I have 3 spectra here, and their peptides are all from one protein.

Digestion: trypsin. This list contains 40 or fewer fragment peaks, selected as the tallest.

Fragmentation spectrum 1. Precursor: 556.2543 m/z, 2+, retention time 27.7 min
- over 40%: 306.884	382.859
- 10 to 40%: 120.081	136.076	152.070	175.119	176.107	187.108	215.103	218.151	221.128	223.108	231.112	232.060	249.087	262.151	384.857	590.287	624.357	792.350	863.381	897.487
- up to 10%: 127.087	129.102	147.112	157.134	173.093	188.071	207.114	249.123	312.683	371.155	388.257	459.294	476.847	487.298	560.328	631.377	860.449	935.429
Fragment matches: 175.119 is y1; 262.151 is y2; 590.287 is y6; 792.350 is y8; 863.381 is y9; 249.123 is b2; 231.112 is b2-H2O; 221.128 is a2; 120.081 is Imm-F
Proposed peptides:
1. FTASDGVGDSR (confidence 99%)

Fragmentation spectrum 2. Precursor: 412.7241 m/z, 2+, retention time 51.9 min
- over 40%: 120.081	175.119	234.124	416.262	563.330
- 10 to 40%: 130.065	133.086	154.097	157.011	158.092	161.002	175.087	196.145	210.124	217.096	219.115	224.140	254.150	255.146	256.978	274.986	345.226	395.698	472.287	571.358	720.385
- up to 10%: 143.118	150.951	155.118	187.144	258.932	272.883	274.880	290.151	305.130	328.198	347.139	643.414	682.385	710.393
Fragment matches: 175.119 is y1; 345.226 is y3; 416.262 is y4; 563.330 is y5; 710.393 is y6; 158.092 is y1-NH3; 328.198 is y3-NH3; 234.124 is a2; 290.151 is int(FAA); 120.081 is Imm-F
Proposed peptides:
1. NFFAAVR (confidence 99%)

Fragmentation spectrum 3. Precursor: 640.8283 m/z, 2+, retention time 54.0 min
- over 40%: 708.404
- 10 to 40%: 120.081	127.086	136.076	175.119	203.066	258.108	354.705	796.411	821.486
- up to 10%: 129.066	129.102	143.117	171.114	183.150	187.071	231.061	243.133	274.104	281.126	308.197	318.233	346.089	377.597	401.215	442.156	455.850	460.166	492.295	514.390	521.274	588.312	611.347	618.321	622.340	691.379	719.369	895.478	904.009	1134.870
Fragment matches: 175.119 is y1; 401.215 is y3; 611.347 is y5; 708.404 is y6; 354.705 is y6(2+); 821.486 is y7; 203.066 is b2; 274.104 is b3; 460.166 is b5; 691.379 is y6-NH3; 588.312 is y11-H2O(2+); 442.156 is b5-H2O; 129.066 is int(AG); 187.071 is int(DA); 243.133 is int(EL); 258.108 is int(AGE); 308.197 is int(LPP)
Proposed peptides:
1. SDAGELPPLPER (confidence 99%)

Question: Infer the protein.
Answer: Uncharacterized protein (PTSG_03239, F2U4M0, Salpingoeca rosetta).

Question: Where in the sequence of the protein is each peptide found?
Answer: FTASDGVGDSR (120-130), NFFAAVR (518-524), SDAGELPPLPER (548-559).

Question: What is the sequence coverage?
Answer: Of 1179 residues, they cover 30 (3%).